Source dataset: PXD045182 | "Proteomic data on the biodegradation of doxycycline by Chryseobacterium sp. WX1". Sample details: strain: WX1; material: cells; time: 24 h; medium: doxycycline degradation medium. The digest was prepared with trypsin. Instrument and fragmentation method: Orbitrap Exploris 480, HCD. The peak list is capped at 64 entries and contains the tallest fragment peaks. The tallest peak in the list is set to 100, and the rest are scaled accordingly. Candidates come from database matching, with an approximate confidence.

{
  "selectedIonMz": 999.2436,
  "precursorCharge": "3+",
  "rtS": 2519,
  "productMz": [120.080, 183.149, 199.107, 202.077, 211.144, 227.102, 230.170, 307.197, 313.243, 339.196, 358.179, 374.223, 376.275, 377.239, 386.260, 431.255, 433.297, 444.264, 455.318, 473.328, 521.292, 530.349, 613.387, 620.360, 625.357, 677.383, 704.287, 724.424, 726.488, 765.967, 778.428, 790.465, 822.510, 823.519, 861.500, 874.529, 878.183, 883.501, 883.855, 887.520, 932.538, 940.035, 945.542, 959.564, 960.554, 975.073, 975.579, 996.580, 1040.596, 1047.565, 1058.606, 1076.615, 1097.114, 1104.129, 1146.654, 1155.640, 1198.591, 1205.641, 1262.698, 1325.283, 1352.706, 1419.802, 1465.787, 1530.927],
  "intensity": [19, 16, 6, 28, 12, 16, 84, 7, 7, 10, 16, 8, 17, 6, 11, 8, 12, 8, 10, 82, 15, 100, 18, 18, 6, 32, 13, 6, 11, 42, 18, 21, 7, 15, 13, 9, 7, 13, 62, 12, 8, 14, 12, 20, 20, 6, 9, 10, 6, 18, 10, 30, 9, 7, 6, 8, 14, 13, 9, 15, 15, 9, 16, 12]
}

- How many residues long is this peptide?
  Peptide length = 22 residues.

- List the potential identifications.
  [TMT6plex]-GSFVGIAADTGFLPK[TMT6plex]PEYTIPK[TMT6plex]
Estimated confidence: 99%
Alternatives: none close

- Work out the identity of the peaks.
  - imm(F), 120.08
- whole tag, 230.17
- b2, 374.22
- y1, 376.28
- y2-18, 455.32
- y2, 473.33
- b3, 521.29
- b4, 620.36
- b5, 677.38
- y9(2+), 765.97
- b6, 790.47
- y10(2+), 822.51
- b7, 861.50
- b8, 932.54
- b15(2+), 960.55
- y13(2+), 975.07
- y13(2+) 13C, 975.58
- b9, 1047.57
- y7-18, 1058.61
- y7, 1076.62
- b11, 1205.64
- b12, 1352.71
- b13, 1465.79
- y9, 1530.93

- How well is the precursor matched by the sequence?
  Expected m/z 999.2419; deviation +1.7 ppm.

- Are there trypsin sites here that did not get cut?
  It has none.

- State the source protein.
  Vgr family protein (EU348_04380, A0A411DJ85, Chryseobacterium indologenes), residues 374 to 395.

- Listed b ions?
  b2, b3, b4, b5, b6, b7, b8, b9, b11, b12, b13 and b15.